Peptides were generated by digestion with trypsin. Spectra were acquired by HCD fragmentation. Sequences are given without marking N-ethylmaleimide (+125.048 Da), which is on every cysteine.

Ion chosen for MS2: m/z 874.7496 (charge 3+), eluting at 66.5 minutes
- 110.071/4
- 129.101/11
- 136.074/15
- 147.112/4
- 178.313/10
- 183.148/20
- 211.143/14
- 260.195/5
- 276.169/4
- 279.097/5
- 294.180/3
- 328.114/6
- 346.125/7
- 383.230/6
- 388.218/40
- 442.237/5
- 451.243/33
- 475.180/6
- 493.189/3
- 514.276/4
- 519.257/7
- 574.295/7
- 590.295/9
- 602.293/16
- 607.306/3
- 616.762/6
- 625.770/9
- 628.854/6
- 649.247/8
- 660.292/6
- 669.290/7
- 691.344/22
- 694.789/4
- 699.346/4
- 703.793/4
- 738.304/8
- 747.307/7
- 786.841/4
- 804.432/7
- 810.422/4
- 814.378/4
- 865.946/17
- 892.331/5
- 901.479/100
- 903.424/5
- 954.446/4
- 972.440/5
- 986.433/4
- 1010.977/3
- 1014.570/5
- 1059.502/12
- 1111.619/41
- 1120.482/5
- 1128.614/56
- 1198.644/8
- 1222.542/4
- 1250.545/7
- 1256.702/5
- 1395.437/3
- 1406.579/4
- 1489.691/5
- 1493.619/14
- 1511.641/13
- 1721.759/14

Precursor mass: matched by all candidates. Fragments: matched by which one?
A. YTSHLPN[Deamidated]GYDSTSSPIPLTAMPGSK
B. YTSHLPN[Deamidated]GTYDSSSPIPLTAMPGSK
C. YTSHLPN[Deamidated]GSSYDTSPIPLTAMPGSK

Option B. The b and y ion matches total 18 for A, 21 for B and 17 for C.

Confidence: 98%
Fragment ions: 110.071 imm. H, 129.101 y1-18, 136.074 imm. Y, 147.112 y1, 183.148 LP-28 internal, 211.143 LP internal, 279.097 YD internal, 383.230 PLTA internal, 388.218 y4, 442.237 y9-18^2+, 451.243 y9^2+, 519.257 y5, 574.295 a5, 590.295 y6, 602.293 b5, 616.762 b11-18^2+, 625.770 b11^2+, 649.247 PN[Deamidated]GTYD internal, 660.292 b12-18^2+, 669.290 b12^2+, 691.344 y7, 699.346 b6, 703.793 b13-18^2+, 747.307 b14-18^2+, 804.432 y8, 814.378 b7, 901.479 y9, 954.446 b9-18, 972.440 b9, 1010.977 y20^2+, 1014.570 y10, 1111.619 y11, 1198.644 y12, 1222.542 a11, 1250.545 b11, 1406.579 b13-18, 1493.619 b14-18, 1511.641 b14, 1721.759 b16